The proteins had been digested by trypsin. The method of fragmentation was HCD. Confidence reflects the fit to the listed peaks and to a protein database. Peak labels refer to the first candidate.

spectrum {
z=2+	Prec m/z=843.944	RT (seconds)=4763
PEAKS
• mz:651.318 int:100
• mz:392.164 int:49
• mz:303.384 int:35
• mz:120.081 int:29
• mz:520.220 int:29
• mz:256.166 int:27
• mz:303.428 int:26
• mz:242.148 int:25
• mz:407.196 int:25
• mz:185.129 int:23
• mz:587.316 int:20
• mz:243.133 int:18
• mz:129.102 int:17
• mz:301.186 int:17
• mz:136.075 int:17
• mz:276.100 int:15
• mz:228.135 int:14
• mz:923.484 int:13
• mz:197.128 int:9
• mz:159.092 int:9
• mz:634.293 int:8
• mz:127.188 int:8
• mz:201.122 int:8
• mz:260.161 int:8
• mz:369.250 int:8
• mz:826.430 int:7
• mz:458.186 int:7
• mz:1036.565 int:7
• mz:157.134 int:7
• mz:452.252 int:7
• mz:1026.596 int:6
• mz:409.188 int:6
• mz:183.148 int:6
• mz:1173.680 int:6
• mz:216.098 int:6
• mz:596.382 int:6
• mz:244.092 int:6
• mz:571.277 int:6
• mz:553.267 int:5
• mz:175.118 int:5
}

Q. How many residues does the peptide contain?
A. It has 15 residues.

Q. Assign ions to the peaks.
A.
y5: 651.32
internal-PFM[Oxidation]: 392.16
Imm-F: 120.08
internal-PFM[Oxidation]Q: 520.22
b3: 256.17
y2-18: 242.15
y3: 407.20
b2: 185.13
y5-64: 587.32
y2-17: 243.13
internal-M[Oxidation]Q: 276.10
internal-QV: 228.14
b9: 923.48
y5-17: 634.29
y2: 260.16
b4: 369.25
b8: 826.43
internal-QVDD: 458.19
b10: 1036.57
a2: 157.13
b6: 596.38

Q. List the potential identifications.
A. ALAIQVDDPIPFM[Oxidation]QL
Est. probability: 99%

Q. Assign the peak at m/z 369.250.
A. m/z 369.250 is assigned as b4, that is, the first 4 residues (ALAI), charge 1+.

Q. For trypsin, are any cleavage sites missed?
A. No missed cleavages.

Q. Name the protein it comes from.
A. Coatomer subunit beta (COPB1, A0A2B4RU80), residues 669 to 683.

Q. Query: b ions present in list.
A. b2, b3, b4, b6, b8, b9 and b10.